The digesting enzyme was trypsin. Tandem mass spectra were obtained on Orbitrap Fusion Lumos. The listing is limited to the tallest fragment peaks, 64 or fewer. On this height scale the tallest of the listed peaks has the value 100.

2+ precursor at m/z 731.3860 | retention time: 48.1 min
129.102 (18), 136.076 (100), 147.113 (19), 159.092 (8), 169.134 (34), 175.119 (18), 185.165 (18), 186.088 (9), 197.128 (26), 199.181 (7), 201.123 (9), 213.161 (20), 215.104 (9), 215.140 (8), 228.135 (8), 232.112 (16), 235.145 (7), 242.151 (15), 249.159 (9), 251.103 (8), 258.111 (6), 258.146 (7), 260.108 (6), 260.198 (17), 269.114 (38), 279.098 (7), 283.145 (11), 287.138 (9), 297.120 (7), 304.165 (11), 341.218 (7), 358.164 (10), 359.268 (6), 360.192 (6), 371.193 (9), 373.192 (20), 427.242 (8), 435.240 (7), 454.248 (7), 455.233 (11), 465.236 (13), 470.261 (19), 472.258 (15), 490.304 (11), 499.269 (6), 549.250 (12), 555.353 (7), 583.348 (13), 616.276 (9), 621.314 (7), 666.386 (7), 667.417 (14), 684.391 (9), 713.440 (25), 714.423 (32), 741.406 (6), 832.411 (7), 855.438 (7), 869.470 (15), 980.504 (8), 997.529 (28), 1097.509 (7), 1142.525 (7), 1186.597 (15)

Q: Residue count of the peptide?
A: Length: 13 residues.

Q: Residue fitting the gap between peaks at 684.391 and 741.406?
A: The gap is 57.015, which matches glycine (G), residue mass 57.021.

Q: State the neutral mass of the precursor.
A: 1460.757 Da, i.e. (m/z − 1.00728) × 2.

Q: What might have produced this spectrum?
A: VLEQLTGQQPVYS [very high]

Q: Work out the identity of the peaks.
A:
y_2 269.114
y_4 465.236
b_2 213.161
b_4 470.261
b_5 583.348
b_6 684.391
b_7 741.406
b_8 869.470
b_9 997.529
y_2-H2O 251.103
b_6-H2O 666.386
b_9-NH3 980.504
a_2 185.165
a_5 555.353
TGQ internal 287.138
PVY internal 360.192
LEQ internal 371.193
immonium Y 136.076

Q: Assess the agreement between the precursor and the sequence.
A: Error +4.3 ppm vs. calculated m/z 731.3828.

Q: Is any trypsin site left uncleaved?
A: Zero missed sites.